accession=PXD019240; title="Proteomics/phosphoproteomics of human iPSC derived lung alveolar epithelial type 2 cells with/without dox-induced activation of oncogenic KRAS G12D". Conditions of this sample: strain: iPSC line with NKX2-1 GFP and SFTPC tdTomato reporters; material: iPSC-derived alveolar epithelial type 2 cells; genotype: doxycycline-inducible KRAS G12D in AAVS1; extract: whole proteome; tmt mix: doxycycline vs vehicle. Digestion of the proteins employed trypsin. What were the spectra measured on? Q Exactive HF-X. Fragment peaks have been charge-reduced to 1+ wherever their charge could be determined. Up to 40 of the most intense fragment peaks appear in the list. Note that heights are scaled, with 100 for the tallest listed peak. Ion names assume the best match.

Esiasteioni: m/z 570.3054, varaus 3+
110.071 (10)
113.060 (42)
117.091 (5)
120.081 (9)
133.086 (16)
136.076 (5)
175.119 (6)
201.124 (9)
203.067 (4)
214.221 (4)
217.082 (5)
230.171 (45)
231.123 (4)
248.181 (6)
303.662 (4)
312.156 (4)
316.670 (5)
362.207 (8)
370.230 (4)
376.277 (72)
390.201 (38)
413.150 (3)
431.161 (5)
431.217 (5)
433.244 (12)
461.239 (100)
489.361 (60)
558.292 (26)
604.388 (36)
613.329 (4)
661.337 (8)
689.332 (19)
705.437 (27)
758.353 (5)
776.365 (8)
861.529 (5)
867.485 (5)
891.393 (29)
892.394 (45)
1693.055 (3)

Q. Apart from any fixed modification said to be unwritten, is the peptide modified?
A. Yes, it carries a TMT 6/10/11-plex tag on the N-terminus, carbamidomethylation on C1 and a TMT 6/10/11-plex tag on K11.

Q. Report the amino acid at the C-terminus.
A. Lysine (K).

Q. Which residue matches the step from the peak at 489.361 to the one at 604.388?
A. Observed 115.027, residue mass 115.027, matched to aspartate (D).

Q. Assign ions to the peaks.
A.
ion	m/z
y1 +K(+229.16)	376.277
y2 +L	489.361
y3 +D	604.388
y4 +T	705.437
b1 +(+229.16)-C(+57.02)	390.201
b2 +A	461.239
b3 +P	558.292
b4 +M	689.332
b5 +S	776.365
b6 +D	891.393
b5-H2O	758.353
a1	362.207
a2	433.244
a4	661.337
internal SD	203.067
internal TD	217.082
internal PMSD	431.161
cleaved tag	230.171

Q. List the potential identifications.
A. (+229.16)-C(+57.02)APMSDLTDLK(+229.16)
Confidence in the match: very strong, 99%
Other candidates: nothing close

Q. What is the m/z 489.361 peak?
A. The annotation at m/z 489.361 is y2, which stands for the last 2 residues (LK), charge 1+.

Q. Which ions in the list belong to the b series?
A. b1, b2, b3, b4, b5 and b6.

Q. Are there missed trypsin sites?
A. Missed cleavages: none.